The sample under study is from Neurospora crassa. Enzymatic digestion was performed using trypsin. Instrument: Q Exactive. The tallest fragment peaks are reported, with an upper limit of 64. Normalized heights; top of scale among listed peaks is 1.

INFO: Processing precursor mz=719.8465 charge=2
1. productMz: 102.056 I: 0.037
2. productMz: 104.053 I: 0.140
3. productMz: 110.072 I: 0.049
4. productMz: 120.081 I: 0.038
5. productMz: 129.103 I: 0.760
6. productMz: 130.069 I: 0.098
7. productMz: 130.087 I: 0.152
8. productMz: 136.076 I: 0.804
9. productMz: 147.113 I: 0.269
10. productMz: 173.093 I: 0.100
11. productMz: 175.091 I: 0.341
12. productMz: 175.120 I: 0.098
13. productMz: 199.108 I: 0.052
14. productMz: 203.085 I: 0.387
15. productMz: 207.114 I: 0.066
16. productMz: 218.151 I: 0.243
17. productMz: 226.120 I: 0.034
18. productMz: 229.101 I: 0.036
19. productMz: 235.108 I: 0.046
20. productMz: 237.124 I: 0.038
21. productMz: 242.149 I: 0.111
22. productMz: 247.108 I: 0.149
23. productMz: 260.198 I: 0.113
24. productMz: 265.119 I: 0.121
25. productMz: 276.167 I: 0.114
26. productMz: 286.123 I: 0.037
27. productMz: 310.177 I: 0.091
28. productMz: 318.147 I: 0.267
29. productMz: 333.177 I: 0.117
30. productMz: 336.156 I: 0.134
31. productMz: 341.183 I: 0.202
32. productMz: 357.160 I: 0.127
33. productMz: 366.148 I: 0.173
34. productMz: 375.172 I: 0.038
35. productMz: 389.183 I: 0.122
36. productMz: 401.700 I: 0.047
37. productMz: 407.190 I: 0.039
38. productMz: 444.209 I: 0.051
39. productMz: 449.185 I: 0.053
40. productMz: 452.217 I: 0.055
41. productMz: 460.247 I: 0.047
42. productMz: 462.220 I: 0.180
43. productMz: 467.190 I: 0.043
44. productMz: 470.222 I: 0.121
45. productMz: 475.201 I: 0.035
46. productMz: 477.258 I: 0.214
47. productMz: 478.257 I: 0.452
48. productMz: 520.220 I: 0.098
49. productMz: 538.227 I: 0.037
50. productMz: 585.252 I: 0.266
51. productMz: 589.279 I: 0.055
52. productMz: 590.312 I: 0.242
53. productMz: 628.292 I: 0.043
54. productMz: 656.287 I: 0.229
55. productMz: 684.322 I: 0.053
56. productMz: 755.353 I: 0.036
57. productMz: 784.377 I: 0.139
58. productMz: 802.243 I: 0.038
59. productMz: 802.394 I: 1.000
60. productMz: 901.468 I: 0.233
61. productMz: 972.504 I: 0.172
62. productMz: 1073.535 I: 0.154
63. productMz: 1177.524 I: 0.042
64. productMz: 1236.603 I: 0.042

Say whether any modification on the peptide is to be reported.
No, nothing to report.

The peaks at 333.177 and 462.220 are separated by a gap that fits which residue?
The spacing of 129.043 matches glutamate (E), whose residue mass is 129.043.

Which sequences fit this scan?
MAYTAVPDKEDAK
Estimated probability: 0.99

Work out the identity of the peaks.
147.113 y1 | 218.151 y2 | 333.177 y3 | 462.220 y4 | 590.312 y5 | 802.394 y7 | 401.700 y7++ | 901.468 y8 | 972.504 y9 | 1073.535 y10 | 1236.603 y11 | 203.085 b2 | 366.148 b3 | 467.190 b4 | 538.227 b5 | 129.103 y1-H2O | 130.087 y1-NH3 | 444.209 y4-H2O | 784.377 y7-H2O | 449.185 b4-H2O | 520.220 b5-H2O | 175.091 a2 | 173.093 internal-TA | 207.114 internal-AY-CO | 235.108 internal-AY | 237.124 internal-YT-CO | 247.108 internal-YT-H2O | 265.119 internal-YT | 318.147 internal-AYT-H2O | 336.156 internal-AYT | 341.183 internal-PDK | 407.190 internal-AYTA | 470.222 internal-PDKE | 585.252 internal-PDKED | 656.287 internal-PDKEDA | 102.056 imm. E | 104.053 imm. M | 136.076 imm. Y

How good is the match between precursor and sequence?
Error -1.8 ppm vs. calculated m/z 719.8478.

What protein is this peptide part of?
phenylalanine--tRNA ligase (NCU08888, Q1K6A2), residues 326 to 338.